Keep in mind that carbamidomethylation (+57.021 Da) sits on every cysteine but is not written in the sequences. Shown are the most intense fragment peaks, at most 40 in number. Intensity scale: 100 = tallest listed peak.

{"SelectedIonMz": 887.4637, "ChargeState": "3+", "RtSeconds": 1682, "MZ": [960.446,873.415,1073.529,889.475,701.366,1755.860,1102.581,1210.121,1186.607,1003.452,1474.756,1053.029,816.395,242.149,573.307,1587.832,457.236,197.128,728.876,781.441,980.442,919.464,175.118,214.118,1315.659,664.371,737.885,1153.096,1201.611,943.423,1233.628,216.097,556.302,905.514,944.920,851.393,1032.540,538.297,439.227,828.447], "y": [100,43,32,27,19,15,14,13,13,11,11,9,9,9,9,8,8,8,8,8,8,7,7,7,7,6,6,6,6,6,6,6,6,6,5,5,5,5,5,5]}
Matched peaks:
- 175.118: y1 +R
- 573.307: y5
- 701.366: y6 +Q
- 816.395: y7 +D
- 873.415: y8 +G
- 960.446: y9 +S
- 1073.529: y10 +I
- 1186.607: y11 +L
- 1315.659: y12 +E
- 1755.860: y16
- 1053.029: y19²⁺ +VLH
- 1102.581: y20²⁺ +V
- 1153.096: y21²⁺ +T
- 1210.121: y22²⁺ +N
- 242.149: b3 +AAV
- 457.236: b5 +NT
- 556.302: b6 +V
- 905.514: b9 +VLH
- 1474.756: b14
- 737.885: b14²⁺
- 1587.832: b15 +L
- 943.423: y9-NH3
- 1201.611: y22-NH3²⁺
- 439.227: b5-H2O
- 538.297: b6-H2O
- 728.876: b14-H2O²⁺
- 214.118: int. VN
- 216.097: int. NT
Best candidate: AAVNTVVLHPNQTELISGDQNGNIR - 0.99
Chemical formula: C112H186N36O39 | Calculated mass: 2659.3678 Da | Precursor error: +0.6 ppm | Bond coverage: 14 of 24 | Observed mass: 2659.369 Da | Residues the ladder does not order: A1-V3, V7-H9, P10-T13, N21-I24

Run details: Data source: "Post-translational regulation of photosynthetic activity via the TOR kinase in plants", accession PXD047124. organism=Nicotiana benthamiana. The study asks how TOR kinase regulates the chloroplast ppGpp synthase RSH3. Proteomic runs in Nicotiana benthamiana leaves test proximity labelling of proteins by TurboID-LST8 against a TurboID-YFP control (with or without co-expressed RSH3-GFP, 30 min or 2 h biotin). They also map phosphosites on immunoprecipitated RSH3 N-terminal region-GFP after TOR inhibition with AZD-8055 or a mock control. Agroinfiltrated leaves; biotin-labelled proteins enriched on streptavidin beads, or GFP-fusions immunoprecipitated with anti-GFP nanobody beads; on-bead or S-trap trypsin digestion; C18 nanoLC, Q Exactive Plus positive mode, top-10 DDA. Sample details: material: leaf; treatment: vehicle (DMSO). The protease here was trypsin. These are HCD spectra.